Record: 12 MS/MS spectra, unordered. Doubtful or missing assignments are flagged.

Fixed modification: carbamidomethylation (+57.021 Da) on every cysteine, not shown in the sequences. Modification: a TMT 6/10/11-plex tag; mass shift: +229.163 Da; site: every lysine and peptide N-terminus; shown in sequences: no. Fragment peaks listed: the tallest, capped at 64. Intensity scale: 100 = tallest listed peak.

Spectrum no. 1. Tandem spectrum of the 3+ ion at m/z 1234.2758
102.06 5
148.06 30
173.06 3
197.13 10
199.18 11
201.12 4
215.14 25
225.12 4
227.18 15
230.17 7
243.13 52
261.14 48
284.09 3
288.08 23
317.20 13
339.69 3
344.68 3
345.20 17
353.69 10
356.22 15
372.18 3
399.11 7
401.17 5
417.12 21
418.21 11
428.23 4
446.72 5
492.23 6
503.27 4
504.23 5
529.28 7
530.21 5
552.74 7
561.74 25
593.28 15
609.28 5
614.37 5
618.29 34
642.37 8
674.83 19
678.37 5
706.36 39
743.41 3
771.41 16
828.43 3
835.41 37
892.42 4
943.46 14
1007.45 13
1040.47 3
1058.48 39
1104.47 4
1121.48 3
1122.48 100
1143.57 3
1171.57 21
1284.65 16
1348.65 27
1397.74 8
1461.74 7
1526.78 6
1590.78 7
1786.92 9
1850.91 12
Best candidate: no confident match

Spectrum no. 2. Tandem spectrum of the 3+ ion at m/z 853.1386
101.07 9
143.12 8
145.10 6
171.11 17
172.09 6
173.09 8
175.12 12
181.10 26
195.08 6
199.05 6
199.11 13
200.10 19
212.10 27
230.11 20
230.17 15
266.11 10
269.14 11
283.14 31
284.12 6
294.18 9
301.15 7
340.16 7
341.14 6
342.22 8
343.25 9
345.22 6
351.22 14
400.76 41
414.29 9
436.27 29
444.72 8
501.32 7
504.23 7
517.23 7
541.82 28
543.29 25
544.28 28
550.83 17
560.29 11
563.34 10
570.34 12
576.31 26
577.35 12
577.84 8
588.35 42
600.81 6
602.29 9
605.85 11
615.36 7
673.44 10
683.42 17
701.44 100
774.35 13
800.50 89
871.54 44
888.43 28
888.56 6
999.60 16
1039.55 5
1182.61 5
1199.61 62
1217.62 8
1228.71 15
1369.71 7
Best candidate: none found

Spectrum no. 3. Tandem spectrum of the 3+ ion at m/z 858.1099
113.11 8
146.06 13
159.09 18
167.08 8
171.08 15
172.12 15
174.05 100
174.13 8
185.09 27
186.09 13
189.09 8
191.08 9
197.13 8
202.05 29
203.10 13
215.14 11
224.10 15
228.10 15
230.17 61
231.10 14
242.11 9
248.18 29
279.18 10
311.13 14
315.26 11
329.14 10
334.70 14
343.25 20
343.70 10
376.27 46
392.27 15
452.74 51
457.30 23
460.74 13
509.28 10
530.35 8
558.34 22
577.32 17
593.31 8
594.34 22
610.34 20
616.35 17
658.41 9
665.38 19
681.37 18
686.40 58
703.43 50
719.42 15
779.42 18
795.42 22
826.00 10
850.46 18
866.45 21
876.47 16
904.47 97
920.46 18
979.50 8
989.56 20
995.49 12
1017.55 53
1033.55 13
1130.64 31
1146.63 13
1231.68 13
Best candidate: unknown

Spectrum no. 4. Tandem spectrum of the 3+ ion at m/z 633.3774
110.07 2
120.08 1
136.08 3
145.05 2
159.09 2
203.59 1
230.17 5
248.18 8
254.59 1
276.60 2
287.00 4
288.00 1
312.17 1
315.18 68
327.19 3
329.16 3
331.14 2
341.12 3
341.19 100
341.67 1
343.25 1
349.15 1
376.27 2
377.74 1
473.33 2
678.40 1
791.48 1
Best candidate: unidentified

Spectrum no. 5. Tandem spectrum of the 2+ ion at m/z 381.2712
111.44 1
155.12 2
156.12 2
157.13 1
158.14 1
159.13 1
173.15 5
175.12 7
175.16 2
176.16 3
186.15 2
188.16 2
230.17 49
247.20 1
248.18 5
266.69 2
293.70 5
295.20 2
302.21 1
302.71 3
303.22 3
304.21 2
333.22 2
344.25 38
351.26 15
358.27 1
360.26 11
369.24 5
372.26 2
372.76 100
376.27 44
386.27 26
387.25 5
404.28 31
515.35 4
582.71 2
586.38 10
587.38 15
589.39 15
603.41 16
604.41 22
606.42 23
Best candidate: none found

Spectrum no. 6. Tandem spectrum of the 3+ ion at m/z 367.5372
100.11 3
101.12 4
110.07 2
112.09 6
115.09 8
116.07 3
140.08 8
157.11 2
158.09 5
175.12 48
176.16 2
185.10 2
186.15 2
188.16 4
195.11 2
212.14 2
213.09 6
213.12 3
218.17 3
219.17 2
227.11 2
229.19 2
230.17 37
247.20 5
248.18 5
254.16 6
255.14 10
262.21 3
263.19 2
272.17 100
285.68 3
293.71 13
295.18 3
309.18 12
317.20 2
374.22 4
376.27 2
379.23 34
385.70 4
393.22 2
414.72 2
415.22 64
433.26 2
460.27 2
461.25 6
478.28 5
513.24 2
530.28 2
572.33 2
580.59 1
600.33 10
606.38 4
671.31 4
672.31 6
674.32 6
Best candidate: SGSRPDPR
Est. probability: 0.85
Peaks accounted for: 112.09 is imm(R-NH3), 157.11 is y1-H2O, 158.09 is y1-NH3, 175.12 is y1, 213.09 is int PD, 230.17 is whole tag, 254.16 is y2-H2O, 255.14 is y2-NH3, 272.17 is y2, 309.18 is b4^2, 317.20 is b1, 374.22 is b2, 415.22 is b6^2, 433.26 is a3, 461.25 is b3, 600.33 is b4-NH3

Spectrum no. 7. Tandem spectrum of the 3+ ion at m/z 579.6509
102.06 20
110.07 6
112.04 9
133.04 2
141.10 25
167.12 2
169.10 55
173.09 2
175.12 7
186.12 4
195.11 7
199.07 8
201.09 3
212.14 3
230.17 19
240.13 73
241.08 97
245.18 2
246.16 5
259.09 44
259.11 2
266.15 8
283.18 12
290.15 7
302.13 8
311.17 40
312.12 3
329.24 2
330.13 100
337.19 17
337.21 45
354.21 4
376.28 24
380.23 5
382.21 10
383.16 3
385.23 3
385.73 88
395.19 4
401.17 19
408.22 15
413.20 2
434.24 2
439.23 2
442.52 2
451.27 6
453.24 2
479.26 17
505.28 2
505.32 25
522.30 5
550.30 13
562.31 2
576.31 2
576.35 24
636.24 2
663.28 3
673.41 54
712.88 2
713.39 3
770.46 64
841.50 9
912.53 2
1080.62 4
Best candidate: no confident match

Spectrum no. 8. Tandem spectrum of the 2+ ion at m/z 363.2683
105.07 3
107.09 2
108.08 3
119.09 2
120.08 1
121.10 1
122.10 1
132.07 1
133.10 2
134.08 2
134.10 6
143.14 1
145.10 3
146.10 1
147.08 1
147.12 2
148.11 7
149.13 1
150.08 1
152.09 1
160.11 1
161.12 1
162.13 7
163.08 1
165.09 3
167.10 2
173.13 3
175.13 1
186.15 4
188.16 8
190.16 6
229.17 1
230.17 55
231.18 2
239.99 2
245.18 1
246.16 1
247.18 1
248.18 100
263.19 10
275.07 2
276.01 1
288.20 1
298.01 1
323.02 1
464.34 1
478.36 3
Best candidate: no confident match

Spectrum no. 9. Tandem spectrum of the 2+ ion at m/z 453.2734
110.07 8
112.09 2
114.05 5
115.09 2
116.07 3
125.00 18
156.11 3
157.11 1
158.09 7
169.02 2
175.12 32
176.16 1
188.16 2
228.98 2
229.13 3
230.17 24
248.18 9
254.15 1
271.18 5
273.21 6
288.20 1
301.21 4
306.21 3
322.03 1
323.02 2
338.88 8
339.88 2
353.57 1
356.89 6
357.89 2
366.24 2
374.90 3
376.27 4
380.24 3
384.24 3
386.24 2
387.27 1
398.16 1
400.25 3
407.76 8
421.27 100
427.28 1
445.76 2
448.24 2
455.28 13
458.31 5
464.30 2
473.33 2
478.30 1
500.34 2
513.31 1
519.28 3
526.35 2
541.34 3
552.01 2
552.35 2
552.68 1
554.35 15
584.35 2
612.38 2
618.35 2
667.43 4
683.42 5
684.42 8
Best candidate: unidentified

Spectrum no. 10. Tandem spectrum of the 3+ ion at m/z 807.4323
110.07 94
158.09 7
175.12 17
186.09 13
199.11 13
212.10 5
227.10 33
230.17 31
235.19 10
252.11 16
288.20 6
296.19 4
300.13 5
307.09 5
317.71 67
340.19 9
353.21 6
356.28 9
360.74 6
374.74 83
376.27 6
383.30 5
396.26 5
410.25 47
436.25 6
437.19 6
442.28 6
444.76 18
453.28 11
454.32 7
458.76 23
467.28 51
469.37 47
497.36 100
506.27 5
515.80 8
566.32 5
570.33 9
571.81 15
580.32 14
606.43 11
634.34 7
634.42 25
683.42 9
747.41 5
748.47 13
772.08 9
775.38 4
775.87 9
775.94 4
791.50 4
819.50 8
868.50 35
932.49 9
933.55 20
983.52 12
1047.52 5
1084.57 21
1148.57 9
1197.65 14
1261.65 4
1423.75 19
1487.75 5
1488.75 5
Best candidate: no confident match

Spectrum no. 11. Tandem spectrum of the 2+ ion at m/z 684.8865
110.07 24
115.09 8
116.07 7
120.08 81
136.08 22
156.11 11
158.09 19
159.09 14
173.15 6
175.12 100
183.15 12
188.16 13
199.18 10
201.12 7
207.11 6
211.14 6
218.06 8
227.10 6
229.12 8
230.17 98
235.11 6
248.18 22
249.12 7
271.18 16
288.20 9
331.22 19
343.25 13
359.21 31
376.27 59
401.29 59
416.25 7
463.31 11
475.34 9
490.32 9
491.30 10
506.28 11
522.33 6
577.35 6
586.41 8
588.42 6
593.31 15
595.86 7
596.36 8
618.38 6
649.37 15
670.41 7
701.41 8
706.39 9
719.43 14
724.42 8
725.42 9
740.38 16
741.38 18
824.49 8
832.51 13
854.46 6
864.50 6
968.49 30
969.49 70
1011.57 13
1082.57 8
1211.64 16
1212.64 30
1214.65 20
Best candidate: EFSFLDILR
Est. probability: 0.90
Peaks accounted for: 120.08 is imm(F), 158.09 is y1-NH3, 175.12 is y1, 230.17 is whole tag, 271.18 is y2-NH3, 288.20 is y2, 331.22 is a1, 359.21 is b1, 401.29 is y3, 506.28 is b2, 593.31 is b3, 740.38 is b4, 968.49 is b6

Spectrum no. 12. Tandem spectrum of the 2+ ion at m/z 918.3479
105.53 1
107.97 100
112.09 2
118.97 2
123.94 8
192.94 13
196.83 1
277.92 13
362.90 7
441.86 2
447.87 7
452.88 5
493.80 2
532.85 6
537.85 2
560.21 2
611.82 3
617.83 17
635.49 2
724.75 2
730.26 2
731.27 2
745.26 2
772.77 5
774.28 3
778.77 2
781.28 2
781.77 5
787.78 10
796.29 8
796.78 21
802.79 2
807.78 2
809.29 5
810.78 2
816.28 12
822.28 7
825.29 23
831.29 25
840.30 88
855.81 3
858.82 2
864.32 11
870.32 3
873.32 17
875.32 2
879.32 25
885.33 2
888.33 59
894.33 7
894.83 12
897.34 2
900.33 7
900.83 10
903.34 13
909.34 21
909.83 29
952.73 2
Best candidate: unassigned

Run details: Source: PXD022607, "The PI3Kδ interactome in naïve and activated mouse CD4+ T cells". The sample derives from Mus musculus. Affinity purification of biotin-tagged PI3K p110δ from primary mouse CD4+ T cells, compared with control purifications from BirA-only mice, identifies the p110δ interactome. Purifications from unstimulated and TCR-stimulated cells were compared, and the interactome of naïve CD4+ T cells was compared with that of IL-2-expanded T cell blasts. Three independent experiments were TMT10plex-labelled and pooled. Sample details: material: CD4+ T cell blasts; extract: streptavidin affinity purification; mixed: p110δ-AviTag vs control pull-down, unstimulated vs TCR-stimulated. Proteins were cut into peptides with trypsin. MS/MS on Q Exactive Plus, fragmentation by HCD.